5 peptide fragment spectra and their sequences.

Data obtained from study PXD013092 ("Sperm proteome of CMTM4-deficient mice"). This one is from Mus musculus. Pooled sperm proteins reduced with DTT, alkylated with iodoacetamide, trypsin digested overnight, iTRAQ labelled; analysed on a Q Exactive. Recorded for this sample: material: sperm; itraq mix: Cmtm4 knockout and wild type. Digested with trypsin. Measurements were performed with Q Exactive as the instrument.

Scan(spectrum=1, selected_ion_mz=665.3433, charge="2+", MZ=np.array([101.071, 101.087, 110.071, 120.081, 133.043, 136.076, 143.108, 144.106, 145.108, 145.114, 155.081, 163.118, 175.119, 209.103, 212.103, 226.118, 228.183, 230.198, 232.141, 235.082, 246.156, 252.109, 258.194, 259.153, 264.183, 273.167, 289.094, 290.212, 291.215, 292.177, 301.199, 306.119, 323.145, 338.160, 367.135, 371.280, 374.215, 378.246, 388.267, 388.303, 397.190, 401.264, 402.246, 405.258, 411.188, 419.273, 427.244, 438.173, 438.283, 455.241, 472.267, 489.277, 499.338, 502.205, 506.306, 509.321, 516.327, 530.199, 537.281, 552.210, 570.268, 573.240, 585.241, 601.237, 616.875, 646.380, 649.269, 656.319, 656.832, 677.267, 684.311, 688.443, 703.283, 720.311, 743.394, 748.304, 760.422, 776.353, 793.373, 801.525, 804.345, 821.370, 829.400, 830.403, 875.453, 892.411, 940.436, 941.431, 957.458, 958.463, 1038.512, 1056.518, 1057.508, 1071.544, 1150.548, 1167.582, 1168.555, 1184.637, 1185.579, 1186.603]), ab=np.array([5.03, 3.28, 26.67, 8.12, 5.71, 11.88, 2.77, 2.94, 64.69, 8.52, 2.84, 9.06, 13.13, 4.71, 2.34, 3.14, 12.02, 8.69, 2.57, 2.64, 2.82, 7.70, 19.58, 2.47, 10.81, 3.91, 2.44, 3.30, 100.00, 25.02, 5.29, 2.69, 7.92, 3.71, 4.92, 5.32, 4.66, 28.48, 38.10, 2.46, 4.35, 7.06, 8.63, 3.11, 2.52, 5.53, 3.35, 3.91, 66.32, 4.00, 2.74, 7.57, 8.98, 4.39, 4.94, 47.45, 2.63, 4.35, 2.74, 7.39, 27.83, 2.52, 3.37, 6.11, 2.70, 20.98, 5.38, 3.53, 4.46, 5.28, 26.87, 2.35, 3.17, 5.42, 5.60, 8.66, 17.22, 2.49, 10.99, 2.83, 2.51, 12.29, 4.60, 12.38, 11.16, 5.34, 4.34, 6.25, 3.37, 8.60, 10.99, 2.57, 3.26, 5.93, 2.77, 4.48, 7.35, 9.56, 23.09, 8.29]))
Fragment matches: 291.215 y1 +K(itraq4); 438.283 y2 +F; 509.321 y3 +A; 646.380 y4 +H; 760.422 y5 +N; 875.453 y6 +N(deam); 1038.512 y7 +Y; 292.177 b1 +(itraq4)-F; 455.241 b2 +Y; 570.268 b3 +N(deam); 684.311 b4 +N; 821.370 b5 +H; 411.188 b5++; 892.411 b6 +A; 743.394 y5-NH3; 804.345 b5-NH3; 264.183 a1; 427.244 a2; 656.319 a4; 793.373 a5; 656.832 precursor-NH3++; 209.103 HA internal; 252.109 NH internal; 323.145 NHA internal; 367.135 N(deam)NH internal; 438.173 N(deam)NHA internal; 530.199 YN(deam)NH internal; 110.071 imm. H; 120.081 imm. F; 136.076 imm. Y; 145.108 intact tag
Leading candidate: (itraq4)-FYN(deam)NHAFK(itraq4) - confident, 99%
From protein: Sperm surface protein Sp17 (Spa17, Q62252)
Residues the ladder does not order: none

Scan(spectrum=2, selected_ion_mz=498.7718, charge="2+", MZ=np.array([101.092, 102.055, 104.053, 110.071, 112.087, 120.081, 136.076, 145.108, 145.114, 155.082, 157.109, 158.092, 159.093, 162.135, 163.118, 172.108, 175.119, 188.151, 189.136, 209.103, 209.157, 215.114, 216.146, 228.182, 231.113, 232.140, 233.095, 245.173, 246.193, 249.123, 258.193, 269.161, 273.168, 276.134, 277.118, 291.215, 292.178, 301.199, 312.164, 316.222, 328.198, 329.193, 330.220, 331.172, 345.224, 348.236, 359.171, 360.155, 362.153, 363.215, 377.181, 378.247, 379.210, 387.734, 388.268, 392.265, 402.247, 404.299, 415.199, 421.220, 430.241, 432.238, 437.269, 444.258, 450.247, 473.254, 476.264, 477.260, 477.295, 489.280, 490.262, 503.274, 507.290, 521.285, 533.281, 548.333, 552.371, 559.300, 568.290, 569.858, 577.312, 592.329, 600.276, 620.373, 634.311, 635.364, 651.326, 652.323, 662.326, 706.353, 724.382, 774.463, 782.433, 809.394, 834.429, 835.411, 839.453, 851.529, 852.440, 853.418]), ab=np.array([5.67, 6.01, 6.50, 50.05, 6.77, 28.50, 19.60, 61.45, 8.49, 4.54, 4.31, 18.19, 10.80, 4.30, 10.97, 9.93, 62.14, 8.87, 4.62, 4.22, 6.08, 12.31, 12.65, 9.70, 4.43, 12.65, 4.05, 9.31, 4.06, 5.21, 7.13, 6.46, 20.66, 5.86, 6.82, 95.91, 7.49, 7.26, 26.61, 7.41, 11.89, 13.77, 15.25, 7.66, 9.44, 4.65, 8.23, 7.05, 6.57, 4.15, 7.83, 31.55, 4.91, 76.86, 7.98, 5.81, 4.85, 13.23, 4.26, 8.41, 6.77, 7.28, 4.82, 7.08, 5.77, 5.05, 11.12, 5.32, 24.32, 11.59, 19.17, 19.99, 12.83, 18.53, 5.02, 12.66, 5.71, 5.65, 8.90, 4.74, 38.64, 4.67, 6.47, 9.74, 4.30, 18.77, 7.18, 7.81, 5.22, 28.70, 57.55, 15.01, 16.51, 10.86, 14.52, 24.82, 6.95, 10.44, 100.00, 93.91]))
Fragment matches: 175.119 y1 +R; 232.140 y2 +G; 345.224 y3 +L; 476.264 y4 +M; 577.312 y5 +T; 724.382 y6 +F; 273.168 b1 +(itraq4)-Q; 521.285 b3 +FT; 652.323 b4 +M; 157.109 y1-H2O; 158.092 y1-NH3; 215.114 y2-NH3; 328.198 y3-NH3; 559.300 y5-H2O; 503.274 b3-H2O; 634.311 b4-H2O; 245.173 a1; 490.262 precursor-NH3++; 104.053 imm. M; 112.087 imm. R-NH3; 120.081 imm. F; 145.108 intact tag
Leading candidate: (itraq4)-QFTMLGR - confident, 99%
From protein: Ciliary microtubule associated protein 1B (Cimap1b, Q5M8M2)
Residues the ladder does not order: none

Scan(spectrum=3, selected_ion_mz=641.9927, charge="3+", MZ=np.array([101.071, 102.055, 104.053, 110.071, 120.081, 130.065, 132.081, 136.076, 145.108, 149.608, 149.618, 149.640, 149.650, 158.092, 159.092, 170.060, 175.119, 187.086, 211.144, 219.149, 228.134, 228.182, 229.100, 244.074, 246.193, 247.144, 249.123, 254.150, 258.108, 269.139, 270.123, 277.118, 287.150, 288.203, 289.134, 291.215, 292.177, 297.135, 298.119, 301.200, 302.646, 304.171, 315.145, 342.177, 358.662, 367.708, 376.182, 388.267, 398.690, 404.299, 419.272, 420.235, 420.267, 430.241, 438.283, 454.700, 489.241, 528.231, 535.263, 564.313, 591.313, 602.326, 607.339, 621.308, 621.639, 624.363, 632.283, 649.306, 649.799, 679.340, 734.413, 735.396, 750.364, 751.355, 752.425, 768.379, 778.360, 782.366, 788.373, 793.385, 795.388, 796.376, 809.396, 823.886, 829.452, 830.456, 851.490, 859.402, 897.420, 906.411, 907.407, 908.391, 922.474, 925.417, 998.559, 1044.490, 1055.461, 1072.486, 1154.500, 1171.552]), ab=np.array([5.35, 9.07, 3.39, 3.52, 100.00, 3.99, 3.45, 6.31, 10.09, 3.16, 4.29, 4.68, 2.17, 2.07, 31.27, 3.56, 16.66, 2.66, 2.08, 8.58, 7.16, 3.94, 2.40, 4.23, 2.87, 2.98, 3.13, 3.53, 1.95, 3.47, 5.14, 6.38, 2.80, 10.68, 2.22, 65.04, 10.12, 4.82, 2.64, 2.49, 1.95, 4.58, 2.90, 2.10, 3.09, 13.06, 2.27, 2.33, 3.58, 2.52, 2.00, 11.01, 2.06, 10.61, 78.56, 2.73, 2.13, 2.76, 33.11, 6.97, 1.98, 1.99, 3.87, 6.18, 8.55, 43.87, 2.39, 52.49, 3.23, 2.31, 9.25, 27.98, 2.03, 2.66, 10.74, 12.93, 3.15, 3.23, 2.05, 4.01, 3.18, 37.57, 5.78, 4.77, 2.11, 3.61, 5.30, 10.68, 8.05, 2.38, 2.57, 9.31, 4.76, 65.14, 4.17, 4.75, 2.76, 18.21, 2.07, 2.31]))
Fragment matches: 291.215 y1 +K(itraq4); 438.283 y2 +F; 624.363 y3 +W; 752.425 y4 +Q; 851.490 y5 +V; 998.559 y6 +F; 292.177 b1 +(itraq4)-F; 420.235 b2 +Q; 535.263 b3 +D; 649.306 b4 +N; 796.376 b5 +F; 925.417 b6 +E; 1072.486 b7 +F; 1171.552 b8 +V; 607.339 y3-NH3; 304.171 y3-NH3++; 734.413 y4-H2O; 735.396 y4-NH3; 632.283 b4-NH3; 778.360 b5-H2O; 907.407 b6-H2O; 908.391 b6-NH3; 1055.461 b7-NH3; 621.308 a4; 768.379 a5; 897.420 a6; 1044.490 a7; 219.149 FV-CO internal; 228.134 VQ internal; 247.144 FV internal; 249.123 FE-CO internal; 277.118 FE internal; 287.150 QW-CO internal; 315.145 QW internal; 101.071 imm. Q; 102.055 imm. E; 120.081 imm. F; 159.092 imm. W; 145.108 intact tag
Leading candidate: (itraq4)-FQDNFEFVQWFK(itraq4) with an M+1 precursor - confident, 99%
From protein: Microtubule-associated protein RP/EB family member 1 (Mapre1, Q61166)
Residues the ladder does not order: none

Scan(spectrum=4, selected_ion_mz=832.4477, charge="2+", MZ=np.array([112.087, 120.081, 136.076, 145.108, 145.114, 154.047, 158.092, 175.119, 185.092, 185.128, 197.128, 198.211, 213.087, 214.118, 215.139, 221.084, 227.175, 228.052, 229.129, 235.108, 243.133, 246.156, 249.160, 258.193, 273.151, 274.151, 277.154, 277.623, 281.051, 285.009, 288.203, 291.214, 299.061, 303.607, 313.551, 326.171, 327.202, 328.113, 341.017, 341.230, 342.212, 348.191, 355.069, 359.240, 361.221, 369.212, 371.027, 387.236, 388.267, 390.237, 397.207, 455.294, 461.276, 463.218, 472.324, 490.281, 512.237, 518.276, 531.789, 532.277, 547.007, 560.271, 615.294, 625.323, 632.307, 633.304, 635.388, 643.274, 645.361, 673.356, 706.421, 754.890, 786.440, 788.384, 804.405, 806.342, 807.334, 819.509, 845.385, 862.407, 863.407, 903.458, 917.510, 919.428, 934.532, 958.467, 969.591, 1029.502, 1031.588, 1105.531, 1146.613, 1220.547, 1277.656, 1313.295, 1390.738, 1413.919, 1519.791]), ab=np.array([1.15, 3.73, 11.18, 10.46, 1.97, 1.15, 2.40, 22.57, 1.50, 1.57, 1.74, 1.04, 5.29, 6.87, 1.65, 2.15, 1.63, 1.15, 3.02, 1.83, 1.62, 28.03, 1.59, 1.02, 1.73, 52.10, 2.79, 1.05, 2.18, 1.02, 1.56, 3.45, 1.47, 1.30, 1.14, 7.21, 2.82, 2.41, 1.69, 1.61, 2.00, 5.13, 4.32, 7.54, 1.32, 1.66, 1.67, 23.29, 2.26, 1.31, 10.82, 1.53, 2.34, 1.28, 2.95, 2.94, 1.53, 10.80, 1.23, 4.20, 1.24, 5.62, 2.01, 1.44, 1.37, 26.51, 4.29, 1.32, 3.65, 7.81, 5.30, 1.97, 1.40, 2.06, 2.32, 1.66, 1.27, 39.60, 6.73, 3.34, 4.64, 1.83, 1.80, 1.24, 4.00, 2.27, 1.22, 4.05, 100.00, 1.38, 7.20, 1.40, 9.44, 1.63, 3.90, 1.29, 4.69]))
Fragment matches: 175.119 y1 +R; 246.156 y2 +A; 359.240 y3 +I; 472.324 y4 +L; 635.388 y5 +Y; 706.421 y6 +A; 819.509 y7 +L; 934.532 y8 +D; 1031.588 y9 +P; 1146.613 y10 +D; 1277.656 y11 +M; 1390.738 y12 +I; 274.151 b1 +(itraq4)-E; 387.236 b2 +I; 518.276 b3 +M; 633.304 b4 +D; 845.385 b6 +PD; 958.467 b7 +L; 1029.502 b8 +A; 158.092 y1-NH3; 229.129 y2-NH3; 341.230 y3-H2O; 342.212 y3-NH3; 455.294 y4-NH3; 917.510 y8-NH3; 615.294 b4-H2O; 490.281 a3; 185.092 DP-CO internal; 185.128 LA internal; 213.087 DP internal; 227.175 LI internal; 235.108 AY internal; 249.160 YL-CO internal; 277.154 YL internal; 326.171 PDL internal; 328.113 DPD internal; 348.191 LAY internal; 390.237 YLI internal; 397.207 PDLA internal; 461.276 LAYL internal; 463.218 DLAY internal; 560.271 PDLAY internal; 673.356 PDLAYL internal; 112.087 imm. R-NH3; 136.076 imm. Y; 145.108 intact tag
Leading candidate: (itraq4)-EIMDPDLAYLIAR - confident, 99%
From protein: EF-hand domain-containing family member C2 (Efhc2, Q9D485)
Residues the ladder does not order: none

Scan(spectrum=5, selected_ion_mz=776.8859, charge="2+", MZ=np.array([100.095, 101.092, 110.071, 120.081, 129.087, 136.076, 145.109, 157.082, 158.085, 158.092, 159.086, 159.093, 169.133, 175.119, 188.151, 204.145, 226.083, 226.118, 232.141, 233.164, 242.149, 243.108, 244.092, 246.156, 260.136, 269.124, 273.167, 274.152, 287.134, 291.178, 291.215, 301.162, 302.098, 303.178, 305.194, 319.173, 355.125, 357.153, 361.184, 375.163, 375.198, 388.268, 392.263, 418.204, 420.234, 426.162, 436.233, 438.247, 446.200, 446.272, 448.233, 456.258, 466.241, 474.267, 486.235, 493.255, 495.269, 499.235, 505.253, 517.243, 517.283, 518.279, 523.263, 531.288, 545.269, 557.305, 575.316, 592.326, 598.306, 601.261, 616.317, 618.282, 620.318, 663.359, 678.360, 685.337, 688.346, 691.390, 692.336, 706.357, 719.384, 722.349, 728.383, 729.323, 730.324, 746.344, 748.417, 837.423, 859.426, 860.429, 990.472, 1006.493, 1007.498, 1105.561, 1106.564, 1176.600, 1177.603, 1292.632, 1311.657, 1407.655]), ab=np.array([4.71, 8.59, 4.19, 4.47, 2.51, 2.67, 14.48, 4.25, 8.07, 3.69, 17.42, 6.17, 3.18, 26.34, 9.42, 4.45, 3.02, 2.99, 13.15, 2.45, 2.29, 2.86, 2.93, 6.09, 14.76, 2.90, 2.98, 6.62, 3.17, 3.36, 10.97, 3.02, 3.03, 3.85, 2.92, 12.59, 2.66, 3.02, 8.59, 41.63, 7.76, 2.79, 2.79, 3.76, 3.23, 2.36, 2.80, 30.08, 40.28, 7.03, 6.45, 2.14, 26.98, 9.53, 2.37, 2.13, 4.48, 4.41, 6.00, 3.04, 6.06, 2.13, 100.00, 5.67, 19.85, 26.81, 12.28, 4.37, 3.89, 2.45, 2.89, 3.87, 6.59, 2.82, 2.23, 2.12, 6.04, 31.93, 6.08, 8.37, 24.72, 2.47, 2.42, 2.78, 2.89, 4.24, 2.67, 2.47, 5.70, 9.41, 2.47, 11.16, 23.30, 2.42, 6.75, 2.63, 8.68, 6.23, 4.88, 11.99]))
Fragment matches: 175.119 y1 +R; 375.198 y3 +AE; 618.282 y5 +NE; 746.344 y6 +Q; 859.426 y7 +L; 1006.493 y8 +F; 1105.561 y9 +V; 1176.600 y10 +A; 260.136 b1 +(itraq4)-D; 375.163 b2 +D; 446.200 b3 +A; 545.269 b4 +V; 692.336 b5 +F; 158.092 y1-NH3; 287.134 y2-NH3; 486.235 y4-H2O; 601.261 y5-NH3; 357.153 b2-H2O; 232.141 a1; 418.204 a3; 120.081 imm. F; 145.109 intact tag; 860.429 y7 13C; 1007.498 y8 13C; 1106.564 y9 13C; 1177.603 y10 13C
Leading candidate: (itraq4)-DDAVFLQNEAER with an M+2 precursor - confident, 99%
From protein: Protein 4.2 (Epb42, P49222)
Residues the ladder does not order: N8-E9, A10-E11